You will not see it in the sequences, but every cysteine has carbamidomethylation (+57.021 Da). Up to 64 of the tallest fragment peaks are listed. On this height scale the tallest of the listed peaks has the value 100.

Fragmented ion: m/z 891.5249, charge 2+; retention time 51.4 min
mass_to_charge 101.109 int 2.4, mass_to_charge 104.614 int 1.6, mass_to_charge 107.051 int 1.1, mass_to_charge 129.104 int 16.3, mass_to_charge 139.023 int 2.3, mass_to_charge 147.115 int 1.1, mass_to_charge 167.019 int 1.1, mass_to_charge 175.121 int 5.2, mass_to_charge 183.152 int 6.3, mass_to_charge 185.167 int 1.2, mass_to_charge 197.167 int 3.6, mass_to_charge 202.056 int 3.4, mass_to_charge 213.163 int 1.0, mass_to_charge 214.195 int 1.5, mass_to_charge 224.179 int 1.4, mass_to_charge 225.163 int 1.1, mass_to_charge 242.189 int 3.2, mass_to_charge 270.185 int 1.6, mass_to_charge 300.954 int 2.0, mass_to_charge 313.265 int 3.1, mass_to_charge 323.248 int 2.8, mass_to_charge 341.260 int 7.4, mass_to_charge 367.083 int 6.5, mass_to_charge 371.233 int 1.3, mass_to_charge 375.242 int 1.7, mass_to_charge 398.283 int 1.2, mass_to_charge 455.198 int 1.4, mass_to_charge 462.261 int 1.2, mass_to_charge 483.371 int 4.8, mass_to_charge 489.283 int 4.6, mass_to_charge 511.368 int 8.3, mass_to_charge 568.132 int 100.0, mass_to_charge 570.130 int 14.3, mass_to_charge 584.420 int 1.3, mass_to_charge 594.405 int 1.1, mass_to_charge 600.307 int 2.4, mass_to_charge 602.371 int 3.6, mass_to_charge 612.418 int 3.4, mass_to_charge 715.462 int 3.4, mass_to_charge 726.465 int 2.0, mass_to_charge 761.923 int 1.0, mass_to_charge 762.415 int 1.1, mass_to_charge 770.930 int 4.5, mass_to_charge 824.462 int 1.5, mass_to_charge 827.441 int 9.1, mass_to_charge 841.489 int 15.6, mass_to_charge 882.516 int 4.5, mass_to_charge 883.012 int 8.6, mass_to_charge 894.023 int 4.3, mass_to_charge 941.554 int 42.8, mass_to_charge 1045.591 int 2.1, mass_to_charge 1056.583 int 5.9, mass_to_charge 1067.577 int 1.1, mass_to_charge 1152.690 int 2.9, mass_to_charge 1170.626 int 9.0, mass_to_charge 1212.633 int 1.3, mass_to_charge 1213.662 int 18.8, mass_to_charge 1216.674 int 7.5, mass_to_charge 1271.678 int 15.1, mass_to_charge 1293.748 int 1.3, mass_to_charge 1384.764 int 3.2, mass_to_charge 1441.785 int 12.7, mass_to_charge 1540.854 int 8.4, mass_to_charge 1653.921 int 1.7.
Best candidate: KIVGLTNDPELLNSIR (almost certain)
Monoisotopic mass: 1781.0047 Da; Share of listed intensity explained: 49%; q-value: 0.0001; Taxon: Carnobacterium maltaromaticum; Neutral mass: 1781.035 Da
Labelled peaks:
* 101.109 = a(1)+
* 175.121 = y(1)+
* 185.167 = internal IV-CO
* 213.163 = internal IV
* 214.195 = a(2)+
* 224.179 = b(2)-H2O+
* 225.163 = b(2)-NH3+
* 242.189 = b(2)+
* 270.185 = internal IVG
* 313.265 = a(3)+
* 323.248 = b(3)-H2O+
* 341.260 = b(3)+
* 371.233 = internal VGLT
* 375.242 = y(3)+
* 398.283 = b(4)+
* 483.371 = a(5)+
* 489.283 = y(4)+
* 511.368 = b(5)+
* 584.420 = a(6)+
* 594.405 = b(6)-H2O+
* 602.371 = y(5)+
* 612.418 = b(6)+
* 715.462 = y(6)+
* 726.465 = b(7)+
* 761.923 = y(14)-H2O++
* 762.415 = y(14)-NH3++
* 770.930 = y(14)++
* 824.462 = b(8)-NH3+
* 841.489 = b(8)+
* 882.516 = p-H2O++
* 883.012 = p-NH3++
* 941.554 = y(8)+
* 1056.583 = y(9)+
* 1170.626 = y(10)+
* 1271.678 = y(11)+
* 1293.748 = b(12)+
* 1384.764 = y(12)+
* 1441.785 = y(13)+
* 1540.854 = y(14)+

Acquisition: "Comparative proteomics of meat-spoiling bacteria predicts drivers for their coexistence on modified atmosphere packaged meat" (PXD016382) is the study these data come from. Experimental condition: material: bacterial cells; medium: meat simulation medium; time: exponential growth phase. Digested with trypsin. Recorded with HCD fragmentation (instrument: Q Exactive HF-X).